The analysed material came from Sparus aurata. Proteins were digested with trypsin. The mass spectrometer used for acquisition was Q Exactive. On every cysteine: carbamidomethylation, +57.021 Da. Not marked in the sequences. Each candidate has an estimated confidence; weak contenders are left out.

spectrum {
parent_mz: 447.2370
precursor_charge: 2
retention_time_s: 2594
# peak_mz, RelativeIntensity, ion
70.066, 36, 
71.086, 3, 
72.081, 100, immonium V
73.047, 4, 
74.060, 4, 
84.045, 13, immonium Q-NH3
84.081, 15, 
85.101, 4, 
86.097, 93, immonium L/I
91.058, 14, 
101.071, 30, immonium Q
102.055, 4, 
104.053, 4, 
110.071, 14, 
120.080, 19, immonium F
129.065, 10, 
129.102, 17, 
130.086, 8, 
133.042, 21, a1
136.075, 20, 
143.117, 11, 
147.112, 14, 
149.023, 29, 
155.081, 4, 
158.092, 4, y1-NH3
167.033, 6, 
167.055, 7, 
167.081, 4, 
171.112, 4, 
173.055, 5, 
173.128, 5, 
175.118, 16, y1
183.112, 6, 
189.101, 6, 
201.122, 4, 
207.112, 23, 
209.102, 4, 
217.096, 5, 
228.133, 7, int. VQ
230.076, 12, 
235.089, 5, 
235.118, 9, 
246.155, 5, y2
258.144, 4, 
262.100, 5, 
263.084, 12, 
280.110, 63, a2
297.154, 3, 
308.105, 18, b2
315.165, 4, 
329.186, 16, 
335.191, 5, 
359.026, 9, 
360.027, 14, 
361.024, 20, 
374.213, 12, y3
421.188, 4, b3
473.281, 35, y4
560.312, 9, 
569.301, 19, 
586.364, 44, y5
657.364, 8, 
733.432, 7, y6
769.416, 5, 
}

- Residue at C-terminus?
  Arginine [R].

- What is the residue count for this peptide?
  It contains 7 residues.

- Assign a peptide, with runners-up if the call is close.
  CFIVQAR
Probability correct: 99%

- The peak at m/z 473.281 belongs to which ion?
  Ion y4 is the peak at m/z 473.281: the last 4 residues (VQAR), charge 1+.

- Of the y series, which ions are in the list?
  y1, y2, y3, y4, y5 and y6.